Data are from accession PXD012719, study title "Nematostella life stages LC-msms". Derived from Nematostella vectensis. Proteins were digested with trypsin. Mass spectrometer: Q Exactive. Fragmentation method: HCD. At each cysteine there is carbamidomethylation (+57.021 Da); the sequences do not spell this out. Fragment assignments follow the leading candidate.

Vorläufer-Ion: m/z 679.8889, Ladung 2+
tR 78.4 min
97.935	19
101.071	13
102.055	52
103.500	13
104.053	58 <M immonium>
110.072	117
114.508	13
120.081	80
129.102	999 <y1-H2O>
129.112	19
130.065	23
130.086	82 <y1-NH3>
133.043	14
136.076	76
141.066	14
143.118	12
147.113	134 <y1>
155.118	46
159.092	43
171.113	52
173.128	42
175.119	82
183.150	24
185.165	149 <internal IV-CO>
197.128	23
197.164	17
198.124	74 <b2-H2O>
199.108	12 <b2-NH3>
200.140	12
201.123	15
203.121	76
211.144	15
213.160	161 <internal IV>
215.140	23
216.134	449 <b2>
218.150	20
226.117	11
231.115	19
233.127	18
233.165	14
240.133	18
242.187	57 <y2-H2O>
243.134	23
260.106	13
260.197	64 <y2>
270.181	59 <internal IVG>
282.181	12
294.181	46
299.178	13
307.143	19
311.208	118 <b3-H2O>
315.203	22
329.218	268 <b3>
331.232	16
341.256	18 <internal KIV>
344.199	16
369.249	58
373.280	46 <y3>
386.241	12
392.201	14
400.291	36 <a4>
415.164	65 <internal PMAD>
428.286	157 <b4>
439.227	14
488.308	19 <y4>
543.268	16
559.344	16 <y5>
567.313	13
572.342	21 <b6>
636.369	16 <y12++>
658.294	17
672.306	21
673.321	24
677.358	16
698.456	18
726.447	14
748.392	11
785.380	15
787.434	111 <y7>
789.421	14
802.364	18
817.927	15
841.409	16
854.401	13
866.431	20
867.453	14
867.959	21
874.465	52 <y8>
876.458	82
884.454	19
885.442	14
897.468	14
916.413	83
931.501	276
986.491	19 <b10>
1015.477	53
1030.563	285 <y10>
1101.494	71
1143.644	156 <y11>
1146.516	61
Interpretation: SKIVGSPMADLLK (high)
PTMs: none | Formula: C60H107N15O18S | Calculated monoisotopic mass: 1357.7639 Da | Precursor error: -0.5 ppm | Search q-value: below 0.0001 | Protein: C-1-tetrahydrofolate synthase, cytoplasmic (NEMVEDRAFT_v1g158170, A7RG51) | Residues: 175-187